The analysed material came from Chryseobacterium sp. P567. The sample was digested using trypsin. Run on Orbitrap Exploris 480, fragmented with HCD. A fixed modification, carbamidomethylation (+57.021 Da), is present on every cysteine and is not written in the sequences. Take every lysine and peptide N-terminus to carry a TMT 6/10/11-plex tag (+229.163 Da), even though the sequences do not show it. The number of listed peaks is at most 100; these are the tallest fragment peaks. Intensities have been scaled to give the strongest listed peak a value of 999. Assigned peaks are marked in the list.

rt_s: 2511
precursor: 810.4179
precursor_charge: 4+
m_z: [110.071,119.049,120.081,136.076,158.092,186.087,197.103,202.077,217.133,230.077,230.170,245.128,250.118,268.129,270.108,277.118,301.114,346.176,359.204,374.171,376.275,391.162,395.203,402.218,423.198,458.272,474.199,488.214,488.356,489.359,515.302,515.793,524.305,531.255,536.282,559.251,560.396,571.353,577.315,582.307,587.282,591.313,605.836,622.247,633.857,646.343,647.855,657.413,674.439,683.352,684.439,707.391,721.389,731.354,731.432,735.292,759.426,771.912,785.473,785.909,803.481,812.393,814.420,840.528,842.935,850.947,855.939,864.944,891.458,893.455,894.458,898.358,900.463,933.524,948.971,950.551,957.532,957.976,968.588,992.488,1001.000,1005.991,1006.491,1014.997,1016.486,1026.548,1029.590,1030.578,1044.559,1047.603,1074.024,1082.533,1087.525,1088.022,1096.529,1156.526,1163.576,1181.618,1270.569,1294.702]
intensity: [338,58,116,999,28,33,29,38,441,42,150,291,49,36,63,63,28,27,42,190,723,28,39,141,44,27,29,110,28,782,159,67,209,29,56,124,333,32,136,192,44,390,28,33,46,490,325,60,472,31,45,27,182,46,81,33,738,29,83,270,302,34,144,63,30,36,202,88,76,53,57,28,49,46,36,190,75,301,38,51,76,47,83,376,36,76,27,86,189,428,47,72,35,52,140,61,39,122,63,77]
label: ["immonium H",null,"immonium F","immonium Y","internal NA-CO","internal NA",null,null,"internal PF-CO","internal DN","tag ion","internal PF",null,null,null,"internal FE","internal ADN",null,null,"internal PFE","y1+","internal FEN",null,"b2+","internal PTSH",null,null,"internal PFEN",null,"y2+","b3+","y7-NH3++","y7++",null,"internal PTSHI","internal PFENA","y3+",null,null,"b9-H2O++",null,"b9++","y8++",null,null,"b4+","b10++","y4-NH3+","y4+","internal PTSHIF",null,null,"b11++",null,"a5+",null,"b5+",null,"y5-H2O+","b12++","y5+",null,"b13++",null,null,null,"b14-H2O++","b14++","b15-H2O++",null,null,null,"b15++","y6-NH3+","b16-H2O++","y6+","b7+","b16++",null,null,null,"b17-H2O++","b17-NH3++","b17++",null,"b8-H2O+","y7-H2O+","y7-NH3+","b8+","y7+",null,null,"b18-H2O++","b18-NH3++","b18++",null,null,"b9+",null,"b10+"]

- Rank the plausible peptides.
  GDIMIPTSHIFEGTADNYPFENALK, 0.99

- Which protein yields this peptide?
  Uncharacterized protein (EU348_18085, A0A411DRI6, Chryseobacterium indologenes), residues 416 to 440; number of other genes with the same peptide: 4.

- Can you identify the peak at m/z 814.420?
  The peak at m/z 814.420 comes from b13++, that is, the first 13 residues (GDIMIPTSHIFEG), charge 2+.

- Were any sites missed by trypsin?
  None.

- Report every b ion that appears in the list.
  b2, b3, b4, b5, b7, b8, b9, b10, b11, b12, b13, b14, b15, b16, b17 and b18.